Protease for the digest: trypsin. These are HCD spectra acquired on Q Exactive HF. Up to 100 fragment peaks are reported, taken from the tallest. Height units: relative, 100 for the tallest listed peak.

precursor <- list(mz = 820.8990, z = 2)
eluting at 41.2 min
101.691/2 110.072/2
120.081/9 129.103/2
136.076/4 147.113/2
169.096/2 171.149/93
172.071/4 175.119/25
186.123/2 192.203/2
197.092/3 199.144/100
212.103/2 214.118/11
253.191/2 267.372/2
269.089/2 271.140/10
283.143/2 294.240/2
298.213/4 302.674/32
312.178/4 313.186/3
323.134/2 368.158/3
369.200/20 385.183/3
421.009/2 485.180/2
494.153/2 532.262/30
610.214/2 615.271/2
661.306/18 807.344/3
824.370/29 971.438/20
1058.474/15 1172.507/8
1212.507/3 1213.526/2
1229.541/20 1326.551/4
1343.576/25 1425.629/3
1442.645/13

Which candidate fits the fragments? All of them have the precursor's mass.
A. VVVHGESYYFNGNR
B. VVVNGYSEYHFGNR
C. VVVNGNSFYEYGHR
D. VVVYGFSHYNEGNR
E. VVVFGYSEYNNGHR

C, which is VVVNGNSFYEYGHR. Matching b and y ions: 5 for A, 8 for B, 15 for C, 5 for D and 7 for E.

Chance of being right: 0.99
Ion assignments: y1 175.119; y2 312.178; y3 369.200; y4 532.262; y5 661.306; y6 824.370; y7 971.438; y8 1058.474; y9 1172.507; y10 1229.541; y10²⁺ 615.271; y11 1343.576; y12 1442.645; b2 199.144; b3 298.213; y6-NH3 807.344; y10-NH3 1212.507; y11-NH3 1326.551; y12-NH3 1425.629; a2 171.149; internal NG 172.071; internal VN-CO 186.123; internal VN 214.118; internal VNG 271.140; internal VVN 313.186; internal VNGN 385.183; Imm-H 110.072; Imm-F 120.081; Imm-Y 136.076